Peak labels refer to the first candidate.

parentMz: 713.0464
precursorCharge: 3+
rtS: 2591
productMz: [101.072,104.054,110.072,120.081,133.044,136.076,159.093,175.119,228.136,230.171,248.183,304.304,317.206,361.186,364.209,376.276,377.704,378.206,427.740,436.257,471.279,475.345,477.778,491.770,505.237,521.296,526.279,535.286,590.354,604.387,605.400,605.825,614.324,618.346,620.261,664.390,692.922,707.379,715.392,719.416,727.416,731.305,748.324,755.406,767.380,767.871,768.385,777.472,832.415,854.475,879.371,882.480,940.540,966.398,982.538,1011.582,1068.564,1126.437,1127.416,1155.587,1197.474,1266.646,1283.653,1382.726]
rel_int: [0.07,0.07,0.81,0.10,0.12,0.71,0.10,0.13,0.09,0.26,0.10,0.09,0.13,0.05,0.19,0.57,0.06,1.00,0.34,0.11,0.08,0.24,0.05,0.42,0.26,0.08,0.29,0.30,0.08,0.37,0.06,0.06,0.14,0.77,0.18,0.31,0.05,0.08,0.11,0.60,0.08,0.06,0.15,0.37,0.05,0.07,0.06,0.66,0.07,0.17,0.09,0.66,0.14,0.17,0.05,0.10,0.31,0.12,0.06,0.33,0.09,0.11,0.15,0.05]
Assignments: 376.276 = y1, 475.345 = y2, 604.387 = y3, 719.416 = y4, 882.480 = y5, 1068.564 = y6, 1155.587 = y7, 1283.653 = y8, 1382.726 = y9, 317.206 = b1, 471.279 = b3, 618.346 = b4, 755.406 = b5, 378.206 = b5^2, 854.475 = b6, 427.740 = b6^2, 982.538 = b7, 491.770 = b7^2, 535.286 = b8^2, 767.380 = b11^2, 526.279 = b8-18^2, 590.354 = a4, 727.416 = a5, 228.136 = internal VQ, 101.072 = imm Q, 110.072 = imm H, 120.081 = imm F, 136.076 = imm Y, 159.093 = imm W, 230.171 = tag ion
First choice: (tmt)-SPGFHVQSWYDEVK(tmt) (99%)
Theoretical neutral mass: 2136.1046 Da
Precursor error: +6.0 ppm
Backbone bonds with an ion: 12 of 13
From protein: Cysteine-rich secretory protein LCCL domain containing 2 (Crispld2, A0A0G2JUW3)
Residues: 200-213
Taxon: Rattus norvegicus
Observed mass: 2136.117 Da
Order taken from the database: P2-G3

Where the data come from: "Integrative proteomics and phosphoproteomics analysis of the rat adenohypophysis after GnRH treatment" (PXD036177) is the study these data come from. The sample was taken from Rattus norvegicus. Sample details: material: adenohypophysis; multiplexed conditions: negative control and GnRH (gonadorelin) treated. Digestion: trypsin. Peptides were fragmented with HCD and the spectra were recorded on Q Exactive HF.